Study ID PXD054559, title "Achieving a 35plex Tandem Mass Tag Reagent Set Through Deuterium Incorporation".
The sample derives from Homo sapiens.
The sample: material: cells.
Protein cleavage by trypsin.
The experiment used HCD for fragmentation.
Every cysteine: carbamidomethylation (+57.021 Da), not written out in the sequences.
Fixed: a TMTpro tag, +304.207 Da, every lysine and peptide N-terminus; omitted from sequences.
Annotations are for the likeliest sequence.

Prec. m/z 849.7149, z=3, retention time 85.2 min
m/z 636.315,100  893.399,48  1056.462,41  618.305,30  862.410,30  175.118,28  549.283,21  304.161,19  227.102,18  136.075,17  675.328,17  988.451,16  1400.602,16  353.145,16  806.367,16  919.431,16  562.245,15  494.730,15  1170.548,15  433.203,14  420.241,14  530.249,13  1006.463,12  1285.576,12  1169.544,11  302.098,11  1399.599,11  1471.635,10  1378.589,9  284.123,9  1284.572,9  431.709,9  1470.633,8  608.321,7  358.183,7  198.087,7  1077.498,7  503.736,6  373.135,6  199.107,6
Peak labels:
636.315 → b3
893.399 → y7
1056.462 → y8
618.305 → b3-H2O
862.410 → b5
175.118 → y1
549.283 → b2
304.161 → y2
227.102 → internal-PE
136.075 → Y immonium
675.328 → y5
988.451 → b7-H2O
1400.602 → y11 M+1
806.367 → y6
919.431 → b6
562.245 → y4
1170.548 → y9 M+1
433.203 → y3
420.241 → b1
1006.463 → b7
1285.576 → y10 M+1
1169.544 → y9
302.098 → internal-ADD
1399.599 → y11
1471.635 → y12 M+1
1378.589 → b11
284.123 → internal-PEG
1284.572 → y10
1470.633 → y12
608.321 → a3
1077.498 → b8
373.135 → internal-AADD
199.107 → internal-PE-CO
Leading candidate: DESPEGSAADDLYSMLEEER 99%
PTMs: only the fixed ones
Molecular formula: C99[13C]7H164N24[15N]2O44S
Calculated mass: 2546.1291 Da
Error: -2.4 ppm
Share of listed intensity explained: 89%
Cleavages seen: 18 of 19
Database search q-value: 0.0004
Taxon: Homo sapiens